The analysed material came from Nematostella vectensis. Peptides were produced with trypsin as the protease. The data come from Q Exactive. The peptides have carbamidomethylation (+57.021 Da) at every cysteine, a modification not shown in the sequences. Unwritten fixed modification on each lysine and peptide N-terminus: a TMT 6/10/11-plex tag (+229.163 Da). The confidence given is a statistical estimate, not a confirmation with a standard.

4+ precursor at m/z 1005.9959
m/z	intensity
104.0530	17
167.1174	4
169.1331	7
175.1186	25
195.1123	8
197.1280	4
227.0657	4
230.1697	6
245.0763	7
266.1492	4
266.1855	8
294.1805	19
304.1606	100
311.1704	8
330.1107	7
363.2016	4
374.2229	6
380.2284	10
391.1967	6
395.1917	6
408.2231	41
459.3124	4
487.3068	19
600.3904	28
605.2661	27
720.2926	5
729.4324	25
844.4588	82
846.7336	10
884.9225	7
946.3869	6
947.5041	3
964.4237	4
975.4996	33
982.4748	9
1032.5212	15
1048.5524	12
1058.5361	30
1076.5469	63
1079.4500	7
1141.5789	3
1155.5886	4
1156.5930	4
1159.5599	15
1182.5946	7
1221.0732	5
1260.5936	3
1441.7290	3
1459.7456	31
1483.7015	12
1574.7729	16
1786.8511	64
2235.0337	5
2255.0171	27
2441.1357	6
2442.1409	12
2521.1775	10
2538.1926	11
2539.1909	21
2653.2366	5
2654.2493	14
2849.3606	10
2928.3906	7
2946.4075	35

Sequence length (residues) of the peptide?
31 residues.

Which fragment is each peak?
175.12 y1 +R, 304.16 y2 +E, 605.27 y4 +WD, 720.29 y5 +D, 946.39 y7 +PE, 1459.75 y9 +KR, 1574.77 y10 +D, 1786.85 y12 +PD, 2441.14 y18, 1221.07 y18(2+), 2538.19 y19 +P, 846.73 y19(3+), 982.47 y23(3+), 374.22 b2 +GS, 487.31 b3 +L, 600.39 b4 +L, 729.43 b5 +E, 844.46 b6 +D, 975.50 b7 +M, 1076.55 b8 +T, 1441.73 y9-H2O, 884.92 y12-H2O(2+), 2255.02 y16-H2O, 2521.18 y19-NH3, 1260.59 y19-H2O(2+), 2928.39 y23-NH3, 1058.54 b8-H2O, 1155.59 b9-H2O, 459.31 a3, 947.50 a7, 1048.55 a8, 167.12 internal PP-CO, 169.13 internal PV-CO, 195.11 internal PP, 197.13 internal PV, 227.07 internal ED-H2O, 245.08 internal ED, 266.15 internal PPA, 294.18 internal PPV, 311.17 internal PVN, 395.19 internal PPAE, 408.22 internal PPVN, 104.05 imm. M, 230.17 cleaved tag, 1156.59 b9-H2O iso1, 2442.14 y18 iso1, 2539.19 y19 iso1

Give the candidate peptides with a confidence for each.
GSLLEDMTPPVNPPAEIEDPDDKRPEDWDER (99%)

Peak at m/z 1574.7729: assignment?
m/z 1574.7729 is identified as y10, representing the last 10 residues (DKRPEDWDER), charge 1+.

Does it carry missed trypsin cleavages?
The enzyme failed to cut after K23, giving a count of 1.